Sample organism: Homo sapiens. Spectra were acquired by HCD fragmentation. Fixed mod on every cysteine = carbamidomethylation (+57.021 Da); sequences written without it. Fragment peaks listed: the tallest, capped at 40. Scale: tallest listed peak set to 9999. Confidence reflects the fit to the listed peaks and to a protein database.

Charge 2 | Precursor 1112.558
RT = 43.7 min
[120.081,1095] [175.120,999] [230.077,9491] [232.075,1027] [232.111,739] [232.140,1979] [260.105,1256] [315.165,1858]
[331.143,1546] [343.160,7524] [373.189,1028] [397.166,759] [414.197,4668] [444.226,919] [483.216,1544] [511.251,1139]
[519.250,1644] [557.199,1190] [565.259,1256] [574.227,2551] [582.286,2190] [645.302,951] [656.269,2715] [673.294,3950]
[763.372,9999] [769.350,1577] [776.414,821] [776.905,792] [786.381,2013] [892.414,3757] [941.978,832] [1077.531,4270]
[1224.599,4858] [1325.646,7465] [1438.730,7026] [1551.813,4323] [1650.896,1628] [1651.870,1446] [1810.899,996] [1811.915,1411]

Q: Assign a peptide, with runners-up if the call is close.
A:
- DNIACVILTFKEPFGTEGRG (confident, 99%)

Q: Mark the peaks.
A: y2+ at 232.140, y5+ at 519.250, y10+ at 1077.531, y11+ at 1224.599, y12+ at 1325.646, y13+ at 1438.730, y14+ at 1551.813, y14++ at 776.414, y15+ at 1650.896, y16+ at 1810.899, b2+ at 230.077, b3+ at 343.160, b4+ at 414.197, b5+ at 574.227, b6+ at 673.294, b7+ at 786.381, b5-NH3+ at 557.199, b6-NH3+ at 656.269, b7-NH3+ at 769.350, a3+ at 315.165, a6+ at 645.302, internal AC at 232.075, internal CV-CO at 232.111, internal CV at 260.105, internal ACV at 331.143, internal CVI at 373.189, internal IACV at 444.226, imm. F at 120.081, y16+ 13C at 1811.915

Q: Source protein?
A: Glucose-6-phosphate 1-dehydrogenase (G6PD, P11413), residues 228 to 247.